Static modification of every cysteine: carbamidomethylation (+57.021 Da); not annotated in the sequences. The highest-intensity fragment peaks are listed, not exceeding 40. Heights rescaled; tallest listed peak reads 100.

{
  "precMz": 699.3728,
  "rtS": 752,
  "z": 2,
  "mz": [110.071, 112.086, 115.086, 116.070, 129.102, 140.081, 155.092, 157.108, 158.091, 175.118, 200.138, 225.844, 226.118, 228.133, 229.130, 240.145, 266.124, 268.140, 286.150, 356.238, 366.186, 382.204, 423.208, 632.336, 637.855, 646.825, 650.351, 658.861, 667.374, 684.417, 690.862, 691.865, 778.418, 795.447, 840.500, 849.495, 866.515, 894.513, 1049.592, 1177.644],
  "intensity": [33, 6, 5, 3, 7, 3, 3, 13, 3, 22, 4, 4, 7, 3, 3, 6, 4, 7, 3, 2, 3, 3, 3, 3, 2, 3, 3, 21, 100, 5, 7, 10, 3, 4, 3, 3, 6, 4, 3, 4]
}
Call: RQVQSLM[+15.9949]VHQR
How sure: 60%
Other candidates: nothing close
Observed mass: 1396.731 Da
Explained peaks:
m/z 175.118: y1
m/z 157.108: y1-H2O
m/z 158.091: y1-NH3
m/z 286.150: y2-NH3
m/z 423.208: y3-NH3
m/z 1049.592: y9-CH4SO
m/z 1177.644: y10-CH4SO
m/z 268.140: b2-NH3
m/z 795.447: b7-CH4SO
m/z 894.513: b8-CH4SO
m/z 356.238: a3
m/z 667.374: p-CH4SO++
m/z 690.862: p-NH3++
m/z 110.071: Imm-H
m/z 112.086: Imm-R-NH3

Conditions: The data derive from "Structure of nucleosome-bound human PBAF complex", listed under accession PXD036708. organism=Homo sapiens. Conditions of this sample: strain: Expi293F; material: purified recombinant PBAF complex bound to acetylated nucleosome; treatment: DSS cross-linking with ADP-BeF3. The protease used was trypsin. Data were collected with HCD fragmentation on Q Exactive.